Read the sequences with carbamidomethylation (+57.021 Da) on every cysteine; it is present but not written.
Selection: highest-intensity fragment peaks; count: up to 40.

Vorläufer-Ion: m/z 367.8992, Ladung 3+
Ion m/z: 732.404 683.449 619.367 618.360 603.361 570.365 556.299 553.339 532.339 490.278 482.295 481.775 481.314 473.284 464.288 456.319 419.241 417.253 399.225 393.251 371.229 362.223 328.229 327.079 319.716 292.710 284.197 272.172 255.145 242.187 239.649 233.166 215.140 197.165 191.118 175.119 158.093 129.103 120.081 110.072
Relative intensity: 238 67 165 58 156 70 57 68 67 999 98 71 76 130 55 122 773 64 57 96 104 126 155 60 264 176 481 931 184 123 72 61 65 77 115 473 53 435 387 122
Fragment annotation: 120.081: immonium F, 158.093: y1-NH3, 175.119: y1, 242.187: b2, 255.145: y2-NH3, 272.172: y2, 362.223: precursor-NH3+++, 371.229: int. LKE, 419.241: y3, 464.288: b8++, 481.314: b4-H2O, 482.295: b4-NH3, 490.278: y4, 603.361: y5, 683.449: b6, 732.404: y6
Best hit: KLKEIAFPR
Chance of being right: 0.99
Chemical formula: C52H88N14O12 | Calculated mass: 1100.6706 Da | Share of listed intensity explained: 61% | Taxon: Homo sapiens

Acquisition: The sample was taken from Homo sapiens. Enzyme used for proteolysis: trypsin. These are HCD spectra.